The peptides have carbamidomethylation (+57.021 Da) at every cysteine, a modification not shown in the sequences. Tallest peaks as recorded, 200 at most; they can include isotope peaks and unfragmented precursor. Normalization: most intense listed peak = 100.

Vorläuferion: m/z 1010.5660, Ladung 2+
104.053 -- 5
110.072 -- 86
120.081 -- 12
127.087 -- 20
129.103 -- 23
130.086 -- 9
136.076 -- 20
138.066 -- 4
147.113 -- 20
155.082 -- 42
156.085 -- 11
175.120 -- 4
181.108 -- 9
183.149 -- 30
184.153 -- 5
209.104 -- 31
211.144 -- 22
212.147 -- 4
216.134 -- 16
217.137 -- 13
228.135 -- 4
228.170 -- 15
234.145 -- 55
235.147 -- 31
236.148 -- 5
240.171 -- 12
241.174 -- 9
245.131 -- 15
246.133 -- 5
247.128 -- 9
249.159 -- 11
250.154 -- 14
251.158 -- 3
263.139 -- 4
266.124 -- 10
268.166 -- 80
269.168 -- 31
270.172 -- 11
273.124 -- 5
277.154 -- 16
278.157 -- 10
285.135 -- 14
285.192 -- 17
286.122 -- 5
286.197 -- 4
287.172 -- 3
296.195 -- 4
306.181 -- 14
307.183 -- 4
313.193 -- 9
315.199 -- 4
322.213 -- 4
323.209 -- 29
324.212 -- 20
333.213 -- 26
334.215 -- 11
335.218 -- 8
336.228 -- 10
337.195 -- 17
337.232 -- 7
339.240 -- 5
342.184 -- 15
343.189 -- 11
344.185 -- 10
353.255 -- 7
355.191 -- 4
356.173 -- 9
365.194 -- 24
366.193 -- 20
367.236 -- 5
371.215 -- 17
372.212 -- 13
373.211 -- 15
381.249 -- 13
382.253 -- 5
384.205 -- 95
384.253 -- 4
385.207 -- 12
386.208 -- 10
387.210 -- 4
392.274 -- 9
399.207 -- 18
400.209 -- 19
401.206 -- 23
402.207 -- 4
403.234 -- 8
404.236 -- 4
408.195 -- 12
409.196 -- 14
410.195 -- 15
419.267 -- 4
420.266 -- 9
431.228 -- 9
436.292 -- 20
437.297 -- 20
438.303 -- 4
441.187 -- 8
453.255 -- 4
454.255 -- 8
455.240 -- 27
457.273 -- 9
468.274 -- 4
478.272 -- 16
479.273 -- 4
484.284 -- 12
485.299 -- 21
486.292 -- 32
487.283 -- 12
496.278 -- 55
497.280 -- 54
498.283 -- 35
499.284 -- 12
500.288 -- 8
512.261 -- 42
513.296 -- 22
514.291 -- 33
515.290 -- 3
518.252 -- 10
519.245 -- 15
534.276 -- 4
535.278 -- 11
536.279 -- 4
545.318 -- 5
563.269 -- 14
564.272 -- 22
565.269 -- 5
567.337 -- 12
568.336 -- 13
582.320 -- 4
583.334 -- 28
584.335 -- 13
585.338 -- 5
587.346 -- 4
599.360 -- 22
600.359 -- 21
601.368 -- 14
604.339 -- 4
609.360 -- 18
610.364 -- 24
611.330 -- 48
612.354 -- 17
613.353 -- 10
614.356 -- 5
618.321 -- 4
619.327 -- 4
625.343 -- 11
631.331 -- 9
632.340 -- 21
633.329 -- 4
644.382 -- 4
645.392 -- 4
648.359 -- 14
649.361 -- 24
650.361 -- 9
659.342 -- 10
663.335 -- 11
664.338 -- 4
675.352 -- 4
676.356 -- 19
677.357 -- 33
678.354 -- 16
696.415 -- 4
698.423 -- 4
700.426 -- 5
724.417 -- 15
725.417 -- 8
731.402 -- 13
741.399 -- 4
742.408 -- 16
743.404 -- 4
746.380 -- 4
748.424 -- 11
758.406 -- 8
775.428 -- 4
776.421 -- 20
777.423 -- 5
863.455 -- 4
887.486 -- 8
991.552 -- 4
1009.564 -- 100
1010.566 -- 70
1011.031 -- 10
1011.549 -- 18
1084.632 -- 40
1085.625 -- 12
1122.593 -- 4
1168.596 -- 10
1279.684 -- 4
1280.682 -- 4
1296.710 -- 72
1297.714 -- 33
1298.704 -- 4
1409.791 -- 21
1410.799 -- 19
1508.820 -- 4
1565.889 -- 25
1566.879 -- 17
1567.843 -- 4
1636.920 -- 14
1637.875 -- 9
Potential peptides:
1. VFHAGVLPDGNMRPVVAIK [90%]
Theoretical neutral mass: 2019.1088 Da
Mass error: +4.3 ppm
Bonds covered: 9 of 18
Protein match: CENP-V/GFA domain-containing protein (NCU06301, Q7SAC9)
Protein's organism: Neurospora crassa
Measured neutral mass: 2019.117 Da
Peak identities:
| m/z | ion |
|---|---|
| 104.053 | M immonium |
| 110.072 | H immonium |
| 120.081 | F immonium |
| 129.103 | y1-H2O |
| 130.086 | y1-NH3 |
| 147.113 | y1 |
| 228.135 | int(AGV) |
| 266.124 | int(HAG) |
| 296.195 | int(PVV) |
| 356.173 | int(FHA) |
| 365.194 | int(HAGV) |
| 367.236 | int(GVLP) |
| 384.205 | b3 |
| 385.207 | b3 iso1 |
| 455.240 | b4 |
| 512.261 | b5 |
| 583.334 | a6 |
| 584.335 | a6 iso1 |
| 585.338 | a6 iso2 |
| 611.330 | b6 |
| 696.415 | a7 |
| 724.417 | b7 |
| 725.417 | b7 iso1 |
| 746.380 | b14^2 |
| 887.486 | y17^2 |
| 1010.566 | prec^2 |
| 1084.632 | y10 |
| 1279.684 | y12-NH3 |
| 1280.682 | y12-NH3 iso1 |
| 1296.710 | y12 |
| 1297.714 | y12 iso1 |
| 1409.791 | y13 |
| 1410.799 | y13 iso1 |
| 1565.889 | y15 |
| 1566.879 | y15 iso1 |
| 1636.920 | y16 |

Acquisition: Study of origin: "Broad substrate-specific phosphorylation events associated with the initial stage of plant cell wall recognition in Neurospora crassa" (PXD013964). The sample was obtained from Neurospora crassa. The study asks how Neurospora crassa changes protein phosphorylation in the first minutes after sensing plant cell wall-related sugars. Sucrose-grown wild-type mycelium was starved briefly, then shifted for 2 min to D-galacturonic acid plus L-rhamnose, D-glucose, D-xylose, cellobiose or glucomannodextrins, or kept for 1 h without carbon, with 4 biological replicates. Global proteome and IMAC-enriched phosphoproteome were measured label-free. Recorded for this sample: strain: FGSC 2489; genotype: wild type; medium: Vogel's salts, pre-grown on 2% sucrose; treatment: D-galacturonic acid + L-rhamnose; dose: 1 mM each; time: 2 minute. Enzyme used for proteolysis: trypsin. MS/MS acquired on Q Exactive.